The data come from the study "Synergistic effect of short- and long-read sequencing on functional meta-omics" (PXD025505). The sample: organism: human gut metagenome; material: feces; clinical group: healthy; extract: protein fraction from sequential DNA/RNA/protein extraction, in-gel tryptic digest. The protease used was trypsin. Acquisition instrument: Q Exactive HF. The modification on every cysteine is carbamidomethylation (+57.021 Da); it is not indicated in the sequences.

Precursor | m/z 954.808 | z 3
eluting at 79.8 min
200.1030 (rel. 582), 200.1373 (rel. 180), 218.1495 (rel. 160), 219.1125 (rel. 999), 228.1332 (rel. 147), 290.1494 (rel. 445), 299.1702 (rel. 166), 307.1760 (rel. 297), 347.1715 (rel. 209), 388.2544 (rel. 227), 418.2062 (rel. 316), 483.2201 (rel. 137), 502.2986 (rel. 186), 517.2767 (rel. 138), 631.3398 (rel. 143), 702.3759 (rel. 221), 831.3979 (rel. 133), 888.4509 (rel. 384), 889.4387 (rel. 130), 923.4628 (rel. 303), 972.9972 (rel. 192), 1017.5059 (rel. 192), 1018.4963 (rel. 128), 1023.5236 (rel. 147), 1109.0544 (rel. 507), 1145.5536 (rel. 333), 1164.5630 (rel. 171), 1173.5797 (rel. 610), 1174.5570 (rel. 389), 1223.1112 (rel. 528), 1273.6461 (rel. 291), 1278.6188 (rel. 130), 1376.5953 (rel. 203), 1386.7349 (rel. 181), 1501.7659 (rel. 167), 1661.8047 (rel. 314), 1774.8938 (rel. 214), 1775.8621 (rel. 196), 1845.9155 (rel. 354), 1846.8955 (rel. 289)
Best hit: AFAQVEGNTVALCDIKQEWAENGLAK
ID confidence: 0.99
Modified residues: only the fixed ones
Molecular formula: C125H196N34O41S
Calculated monoisotopic mass: 2861.4018 Da
Share of listed intensity explained: 84%
Backbone bonds with an ion: 21 of 25
Order taken from the database: A1-F2, G7-N8, G23-L24, A25-K26
Ions assigned: 219.1125 b2, 1173.5797 y21++, 200.1030 internal AQ, 1223.1112 y22++, 1109.0544 y20++, 290.1494 b3, 888.4509 y8, 1845.9155 b17, 1145.5536 y10, 418.2062 b4, 1661.8047 y14, 923.4628 b17++, 1273.6461 y11, 388.2544 y4, 702.3759 y7, 1774.8938 y15, 347.1715 internal FAQ, 972.9972 y17++, 1017.5059 b10, 502.2986 y5, 1386.7349 y12, 200.1373 y2-H2O, 1164.5630 y21-H2O++, 1501.7659 y13, 299.1702 internal AQV, 218.1495 y2, 228.1332 internal QV, 1023.5236 y18++, 631.3398 y6, 517.2767 b5, 831.3979 y14++, 1278.6188 y23-NH3++